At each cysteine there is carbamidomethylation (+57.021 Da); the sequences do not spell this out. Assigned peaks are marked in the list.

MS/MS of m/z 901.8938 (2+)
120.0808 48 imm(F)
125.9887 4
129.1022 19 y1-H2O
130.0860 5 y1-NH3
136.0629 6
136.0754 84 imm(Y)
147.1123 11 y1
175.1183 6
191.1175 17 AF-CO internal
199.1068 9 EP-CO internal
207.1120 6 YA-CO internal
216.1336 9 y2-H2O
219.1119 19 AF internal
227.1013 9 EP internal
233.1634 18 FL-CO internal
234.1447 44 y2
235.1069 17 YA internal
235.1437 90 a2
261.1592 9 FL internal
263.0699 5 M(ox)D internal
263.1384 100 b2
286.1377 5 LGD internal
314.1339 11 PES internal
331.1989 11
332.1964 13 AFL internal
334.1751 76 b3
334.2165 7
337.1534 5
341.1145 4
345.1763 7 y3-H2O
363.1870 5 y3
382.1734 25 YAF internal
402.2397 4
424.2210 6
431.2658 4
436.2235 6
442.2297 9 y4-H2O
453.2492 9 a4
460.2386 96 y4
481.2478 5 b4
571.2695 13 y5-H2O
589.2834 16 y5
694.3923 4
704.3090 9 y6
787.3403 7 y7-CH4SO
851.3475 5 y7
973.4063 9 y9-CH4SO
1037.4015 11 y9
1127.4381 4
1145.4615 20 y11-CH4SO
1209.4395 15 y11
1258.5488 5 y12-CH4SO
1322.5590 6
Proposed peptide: VYAFLGDGEM(ox)DEPESK
Probability correct: 0.99
PTMs: oxidation on M10
Cleavages seen: 12 of 15
Protein: Pyruvate dehydrogenase E1 component (aceE, B4F0Y8)
Position in protein: 226-241
Organism: Proteus mirabilis
Observed mass: 1801.773 Da
Order not fixed by the main ion series: V1-Y2, G6-D7, G8-E9

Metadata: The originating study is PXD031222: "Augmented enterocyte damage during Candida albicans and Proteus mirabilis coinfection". Organisms in this study: Candida albicans and Proteus mirabilis HI4320. Sample conditions: strain: HI4320; medium: KBM cell culture medium; treatment: none (unconditioned medium); time: 5 h. The protein sample was treated with trypsin for digestion. The spectra were recorded on Q Exactive HF.